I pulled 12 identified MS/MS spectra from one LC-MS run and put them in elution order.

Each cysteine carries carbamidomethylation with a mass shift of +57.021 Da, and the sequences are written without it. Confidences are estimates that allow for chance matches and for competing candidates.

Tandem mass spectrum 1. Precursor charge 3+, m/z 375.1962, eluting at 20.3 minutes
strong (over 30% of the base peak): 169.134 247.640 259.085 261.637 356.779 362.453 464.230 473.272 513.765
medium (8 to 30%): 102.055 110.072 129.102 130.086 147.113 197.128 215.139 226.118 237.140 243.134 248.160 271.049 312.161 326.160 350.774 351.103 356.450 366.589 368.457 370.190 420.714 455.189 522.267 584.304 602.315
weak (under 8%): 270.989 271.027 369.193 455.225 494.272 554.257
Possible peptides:
* PVSTHEPQTK (confidence 0.99)
Mods: none; Elemental formula: C48H78N14O17; Calculated mass: 1122.5669 Da; Bond coverage: 8 of 9; Order not fixed by the main ion series: P7-Q8
Ion assignments:
m/z 147.113: y1
m/z 248.160: y2
m/z 473.272: y4
m/z 237.140: y4²⁺
m/z 602.315: y5
m/z 370.190: y6²⁺
m/z 420.714: y7²⁺
m/z 464.230: y8²⁺
m/z 513.765: y9²⁺
m/z 197.128: b2
m/z 522.267: b5
m/z 261.637: b5²⁺
m/z 326.160: b6²⁺
m/z 129.102: y1-H2O
m/z 130.086: y1-NH3
m/z 584.304: y5-H2O
m/z 455.225: y8-H2O²⁺
m/z 169.134: a2
m/z 494.272: a5
m/z 369.193: prec-H2O³⁺
m/z 226.118: PQ internal
m/z 455.189: STHE internal
m/z 102.055: Imm-E
m/z 110.072: Imm-H

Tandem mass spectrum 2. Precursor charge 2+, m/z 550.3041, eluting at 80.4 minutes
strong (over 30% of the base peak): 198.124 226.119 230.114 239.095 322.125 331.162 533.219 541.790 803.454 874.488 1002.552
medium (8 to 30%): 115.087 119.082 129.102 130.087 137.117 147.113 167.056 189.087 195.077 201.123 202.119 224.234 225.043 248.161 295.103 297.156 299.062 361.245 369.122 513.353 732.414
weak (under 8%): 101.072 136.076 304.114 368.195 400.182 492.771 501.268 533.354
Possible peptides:
* PQAALEELTK (confidence 0.99)
Mods: none; Elemental formula: C48H82N12O17; Calculated mass: 1098.5921 Da; Bond coverage: 7 of 9; Order not fixed by the main ion series: L5-E7
Ion assignments:
m/z 147.113: y1
m/z 248.161: y2
m/z 361.245: y3
m/z 732.414: y6
m/z 803.454: y7
m/z 874.488: y8
m/z 1002.552: y9
m/z 226.119: b2
m/z 297.156: b3
m/z 368.195: b4
m/z 129.102: y1-H2O
m/z 130.087: y1-NH3
m/z 492.771: y9-H2O²⁺
m/z 198.124: a2
m/z 541.790: prec-NH3²⁺
m/z 101.072: Imm-Q

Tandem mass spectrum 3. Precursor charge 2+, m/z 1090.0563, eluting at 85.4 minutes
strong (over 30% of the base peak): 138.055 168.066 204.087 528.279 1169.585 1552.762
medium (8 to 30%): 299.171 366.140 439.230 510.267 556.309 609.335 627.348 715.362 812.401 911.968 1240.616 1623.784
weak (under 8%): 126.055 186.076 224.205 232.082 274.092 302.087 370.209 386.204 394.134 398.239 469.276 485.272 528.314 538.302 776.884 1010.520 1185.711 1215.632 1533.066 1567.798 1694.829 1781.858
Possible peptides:
* GAVAVSAAPGSAAPAAGSAPAAAEEK (confidence 0.90)
Mods: none; Elemental formula: C92H151N27O34; Calculated mass: 2178.0917 Da; Bond coverage: 8 of 25; Order not fixed by the main ion series: G1-A4, P9-A12, P14-A19, P20-K26
Ion assignments:
m/z 715.362: y7
m/z 1169.585: y13
m/z 1240.616: y14
m/z 1552.762: y18
m/z 776.884: y18²⁺
m/z 1623.784: y19
m/z 812.401: y19²⁺
m/z 1694.829: y20
m/z 1781.858: y21
m/z 299.171: b4
m/z 398.239: b5
m/z 485.272: b6
m/z 556.309: b7
m/z 627.348: b8
m/z 1010.520: b13
m/z 538.302: b7-H2O
m/z 609.335: b8-H2O
m/z 528.314: a7

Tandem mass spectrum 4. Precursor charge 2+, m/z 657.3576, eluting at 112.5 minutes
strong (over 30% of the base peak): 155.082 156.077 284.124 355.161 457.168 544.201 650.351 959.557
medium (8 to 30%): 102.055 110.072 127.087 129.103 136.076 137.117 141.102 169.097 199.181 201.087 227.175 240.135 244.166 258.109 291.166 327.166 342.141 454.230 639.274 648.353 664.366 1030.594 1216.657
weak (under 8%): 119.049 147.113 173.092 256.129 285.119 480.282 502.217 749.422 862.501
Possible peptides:
* PGEAPLVPVYSGK (confidence 0.99)
Mods: none; Elemental formula: C61H96N14O18; Calculated mass: 1312.7027 Da; Bond coverage: 10 of 12; Order not fixed by the main ion series: P8-V9, S11-G12
Ion assignments:
m/z 147.113: y1
m/z 291.166: y3
m/z 454.230: y4
m/z 650.351: y6
m/z 749.422: y7
m/z 862.501: y8
m/z 959.557: y9
m/z 480.282: y9²⁺
m/z 1030.594: y10
m/z 1216.657: y12
m/z 155.082: b2
m/z 284.124: b3
m/z 355.161: b4
m/z 664.366: b7
m/z 129.103: y1-H2O
m/z 127.087: a2
m/z 256.129: a3
m/z 327.166: a4
m/z 648.353: prec-H2O²⁺
m/z 141.102: AP-CO internal
m/z 169.097: AP internal
m/z 173.092: EA-CO internal
m/z 201.087: EA internal
m/z 258.109: GEA internal
m/z 102.055: Imm-E
m/z 136.076: Imm-Y

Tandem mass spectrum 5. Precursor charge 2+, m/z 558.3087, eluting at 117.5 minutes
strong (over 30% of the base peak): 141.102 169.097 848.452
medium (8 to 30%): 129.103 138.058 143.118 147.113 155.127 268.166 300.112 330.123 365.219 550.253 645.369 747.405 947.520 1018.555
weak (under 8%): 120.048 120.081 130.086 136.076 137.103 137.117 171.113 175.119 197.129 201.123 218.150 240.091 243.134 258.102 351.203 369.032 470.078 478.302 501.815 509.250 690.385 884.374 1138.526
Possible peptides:
* PAVTGPDIFAK (confidence 0.99)
Mods: none; Elemental formula: C52H82N12O15; Calculated mass: 1114.6023 Da; Bond coverage: 9 of 10; Order not fixed by the main ion series: P6-D7
Ion assignments:
m/z 147.113: y1
m/z 218.150: y2
m/z 365.219: y3
m/z 478.302: y4
m/z 690.385: y6
m/z 747.405: y7
m/z 848.452: y8
m/z 947.520: y9
m/z 1018.555: y10
m/z 169.097: b2
m/z 268.166: b3
m/z 129.103: y1-H2O
m/z 130.086: y1-NH3
m/z 201.123: y2-NH3
m/z 351.203: b4-H2O
m/z 141.102: a2
m/z 143.118: AV-CO internal
m/z 171.113: AV internal
m/z 120.081: Imm-F

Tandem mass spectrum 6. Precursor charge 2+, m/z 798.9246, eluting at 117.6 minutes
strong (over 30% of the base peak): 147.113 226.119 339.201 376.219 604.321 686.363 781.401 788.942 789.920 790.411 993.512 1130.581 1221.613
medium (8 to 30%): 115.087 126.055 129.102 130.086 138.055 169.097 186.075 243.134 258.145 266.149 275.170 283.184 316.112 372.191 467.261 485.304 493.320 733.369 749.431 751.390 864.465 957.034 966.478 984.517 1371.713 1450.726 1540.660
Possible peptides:
* PQLQHFIEVETQK (confidence 0.99)
Mods: none; Elemental formula: C72H113N19O22; Calculated mass: 1595.8308 Da; Bond coverage: 10 of 12; Order not fixed by the main ion series: P1-Q2, V9-E10
Ion assignments:
m/z 147.113: y1
m/z 275.170: y2
m/z 376.219: y3
m/z 733.369: y6
m/z 1130.581: y9
m/z 1371.713: y11
m/z 686.363: y11²⁺
m/z 226.119: b2
m/z 339.201: b3
m/z 467.261: b4
m/z 604.321: b5
m/z 751.390: b6
m/z 864.465: b7
m/z 993.512: b8
m/z 1221.613: b10
m/z 1450.726: b12
m/z 129.102: y1-H2O
m/z 130.086: y1-NH3
m/z 258.145: y2-NH3
m/z 789.920: prec-H2O²⁺
m/z 790.411: prec-NH3²⁺
m/z 243.134: IE internal

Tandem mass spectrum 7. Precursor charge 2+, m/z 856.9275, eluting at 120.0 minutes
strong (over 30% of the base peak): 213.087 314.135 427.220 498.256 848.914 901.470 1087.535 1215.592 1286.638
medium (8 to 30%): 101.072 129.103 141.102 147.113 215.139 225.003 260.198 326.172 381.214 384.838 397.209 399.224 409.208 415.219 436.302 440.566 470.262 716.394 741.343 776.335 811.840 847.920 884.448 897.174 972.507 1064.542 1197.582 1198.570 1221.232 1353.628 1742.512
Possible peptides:
* PDTLAQDANAAQQELK (confidence 0.99)
Mods: none; Elemental formula: C71H117N21O28; Calculated mass: 1711.8377 Da; Bond coverage: 10 of 15; Order not fixed by the main ion series: P1-D2, N9-A10, A11-E14
Ion assignments:
m/z 147.113: y1
m/z 260.198: y2
m/z 716.394: y6
m/z 901.470: y8
m/z 972.507: y9
m/z 1087.535: y10
m/z 1215.592: y11
m/z 1286.638: y12
m/z 213.087: b2
m/z 314.135: b3
m/z 427.220: b4
m/z 498.256: b5
m/z 741.343: b7
m/z 129.103: y1-H2O
m/z 884.448: y8-NH3
m/z 1197.582: y11-H2O
m/z 1198.570: y11-NH3
m/z 409.208: b4-H2O
m/z 399.224: a4
m/z 470.262: a5
m/z 847.920: prec-H2O²⁺
m/z 215.139: TL internal
m/z 101.072: Imm-Q

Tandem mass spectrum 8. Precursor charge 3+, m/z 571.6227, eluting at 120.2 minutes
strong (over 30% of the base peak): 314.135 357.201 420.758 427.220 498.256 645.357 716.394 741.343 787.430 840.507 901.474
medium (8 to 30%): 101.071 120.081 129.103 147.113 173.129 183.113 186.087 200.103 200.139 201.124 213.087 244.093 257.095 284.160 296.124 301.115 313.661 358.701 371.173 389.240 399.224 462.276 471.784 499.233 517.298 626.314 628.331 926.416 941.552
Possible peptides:
* PDTLAQDANAAQQELK (confidence 0.99)
Mods: none; Elemental formula: C71H117N21O28; Calculated mass: 1711.8377 Da; Bond coverage: 13 of 15; Order not fixed by the main ion series: P1-D2, E14-L15
Ion assignments:
m/z 147.113: y1
m/z 389.240: y3
m/z 517.298: y4
m/z 645.357: y5
m/z 716.394: y6
m/z 358.701: y6²⁺
m/z 787.430: y7
m/z 901.474: y8
m/z 213.087: b2
m/z 314.135: b3
m/z 427.220: b4
m/z 498.256: b5
m/z 626.314: b6
m/z 741.343: b7
m/z 926.416: b9
m/z 129.103: y1-H2O
m/z 628.331: y5-NH3
m/z 296.124: b3-H2O
m/z 399.224: a4
m/z 186.087: AN internal
m/z 200.103: AQ internal
m/z 244.093: QD internal
m/z 301.115: DAN internal
m/z 101.071: Imm-Q

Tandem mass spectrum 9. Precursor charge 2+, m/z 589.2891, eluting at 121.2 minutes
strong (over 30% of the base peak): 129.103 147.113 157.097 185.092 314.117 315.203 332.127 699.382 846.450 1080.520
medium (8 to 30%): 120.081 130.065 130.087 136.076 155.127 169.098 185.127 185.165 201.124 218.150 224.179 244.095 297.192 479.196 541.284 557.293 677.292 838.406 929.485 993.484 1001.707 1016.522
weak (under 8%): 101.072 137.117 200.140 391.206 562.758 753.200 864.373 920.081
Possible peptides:
* PSM[Oxidation]FPTWPAK (confidence 0.99)
Mods: oxidation on M3; Elemental formula: C56H80N12O14S; Calculated mass: 1176.5638 Da; Bond coverage: 8 of 9; Order not fixed by the main ion series: P5-T6
Ion assignments:
m/z 147.113: y1
m/z 218.150: y2
m/z 315.203: y3
m/z 699.382: y6
m/z 846.450: y7
m/z 993.484: y8
m/z 1080.520: y9
m/z 185.092: b2
m/z 332.127: b3
m/z 479.196: b4
m/z 677.292: b6
m/z 129.103: y1-H2O
m/z 130.087: y1-NH3
m/z 200.140: y2-H2O
m/z 201.124: y2-NH3
m/z 297.192: y3-H2O
m/z 929.485: y8-CH4SO
m/z 1016.522: y9-CH4SO
m/z 314.117: b3-H2O
m/z 157.097: a2
m/z 557.293: prec-CH4SO²⁺
m/z 169.098: PA internal
m/z 120.081: Imm-F

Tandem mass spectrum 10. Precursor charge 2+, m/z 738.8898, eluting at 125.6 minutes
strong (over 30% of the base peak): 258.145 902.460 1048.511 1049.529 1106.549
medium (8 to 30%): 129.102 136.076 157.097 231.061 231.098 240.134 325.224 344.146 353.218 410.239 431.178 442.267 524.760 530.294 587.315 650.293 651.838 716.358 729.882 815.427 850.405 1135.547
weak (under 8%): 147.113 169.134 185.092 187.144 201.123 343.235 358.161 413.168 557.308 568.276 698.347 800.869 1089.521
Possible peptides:
* VGTLGFSVEGPSQAK (confidence 0.99)
Mods: none; Elemental formula: C65H105N17O22; Calculated mass: 1475.7620 Da; Bond coverage: 10 of 14; Order not fixed by the main ion series: V1-G2, P11-A14
Ion assignments:
m/z 147.113: y1
m/z 530.294: y5
m/z 587.315: y6
m/z 716.358: y7
m/z 815.427: y8
m/z 902.460: y9
m/z 1049.529: y10
m/z 1106.549: y11
m/z 157.097: b2
m/z 258.145: b3
m/z 201.123: y2-NH3
m/z 698.347: y7-H2O
m/z 1089.521: y11-NH3
m/z 651.838: y13-H2O²⁺
m/z 240.134: b3-H2O
m/z 353.218: b4-H2O
m/z 410.239: b5-H2O
m/z 557.308: b6-H2O
m/z 129.102: a2
m/z 729.882: prec-H2O²⁺
m/z 185.092: PS internal

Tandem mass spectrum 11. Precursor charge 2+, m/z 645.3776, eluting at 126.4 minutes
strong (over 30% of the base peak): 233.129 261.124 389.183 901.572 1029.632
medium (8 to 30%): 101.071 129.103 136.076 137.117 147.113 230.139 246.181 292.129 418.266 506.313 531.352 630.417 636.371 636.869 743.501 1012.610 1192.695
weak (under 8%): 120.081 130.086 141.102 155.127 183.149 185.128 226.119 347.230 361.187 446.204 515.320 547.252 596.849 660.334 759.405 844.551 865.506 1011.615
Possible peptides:
* PYQGTIVLATVK (confidence 0.99)
Mods: none; Elemental formula: C60H100N14O17; Calculated mass: 1288.7391 Da; Bond coverage: 11 of 11; Order not fixed by the main ion series: none
Ion assignments:
m/z 147.113: y1
m/z 246.181: y2
m/z 347.230: y3
m/z 418.266: y4
m/z 531.352: y5
m/z 630.417: y6
m/z 743.501: y7
m/z 844.551: y8
m/z 901.572: y9
m/z 1029.632: y10
m/z 515.320: y10²⁺
m/z 1192.695: y11
m/z 596.849: y11²⁺
m/z 261.124: b2
m/z 389.183: b3
m/z 446.204: b4
m/z 547.252: b5
m/z 660.334: b6
m/z 759.405: b7
m/z 129.103: y1-H2O
m/z 130.086: y1-NH3
m/z 1011.615: y10-H2O
m/z 1012.610: y10-NH3
m/z 506.313: y10-H2O²⁺
m/z 233.129: a2
m/z 361.187: a3
m/z 636.371: prec-H2O²⁺
m/z 636.869: prec-NH3²⁺
m/z 185.128: LA internal
m/z 292.129: YQ internal
m/z 101.071: Imm-Q
m/z 136.076: Imm-Y

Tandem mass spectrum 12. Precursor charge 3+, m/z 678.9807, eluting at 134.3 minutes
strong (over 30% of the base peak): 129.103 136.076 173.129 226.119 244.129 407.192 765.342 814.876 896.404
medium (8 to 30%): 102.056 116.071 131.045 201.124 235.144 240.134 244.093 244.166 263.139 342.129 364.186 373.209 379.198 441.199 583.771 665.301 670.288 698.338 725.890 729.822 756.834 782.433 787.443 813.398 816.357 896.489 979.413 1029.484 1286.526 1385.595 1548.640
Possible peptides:
* [Carbamyl]-SLYVAEYHSEPVEDEKP (confidence 0.99)
Mods: carbamylation on the N-terminus; Elemental formula: C90H131N21O33; Calculated mass: 2033.9218 Da; Bond coverage: 12 of 16; Order not fixed by the main ion series: S9-E10, P11-D14
Ion assignments:
m/z 116.071: y1
m/z 244.166: y2
m/z 373.209: y3
m/z 813.398: y7
m/z 1029.484: y9
m/z 583.771: y10²⁺
m/z 665.301: y11²⁺
m/z 729.822: y12²⁺
m/z 765.342: y13²⁺
m/z 814.876: y14²⁺
m/z 131.045: b1
m/z 244.129: b2
m/z 407.192: b3
m/z 698.338: y6-H2O
m/z 756.834: y13-NH3²⁺
m/z 226.119: b2-H2O
m/z 379.198: a3
m/z 235.144: YV-CO internal
m/z 263.139: YV internal
m/z 441.199: PVED internal
m/z 102.056: Imm-E
m/z 136.076: Imm-Y

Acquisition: Organism(s): Homo sapiens. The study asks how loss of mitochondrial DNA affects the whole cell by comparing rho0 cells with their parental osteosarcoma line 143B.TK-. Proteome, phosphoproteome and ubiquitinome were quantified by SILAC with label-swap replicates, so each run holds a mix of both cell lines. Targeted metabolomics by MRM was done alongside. Recorded for this sample: material: cells; strain: 143B.TK- and its rho0 derivative (mixed); method: SILAC labelling, Q Exactive; silac mix: rho0 cells versus parental 143B.TK- cells. Ions fragmented via HCD.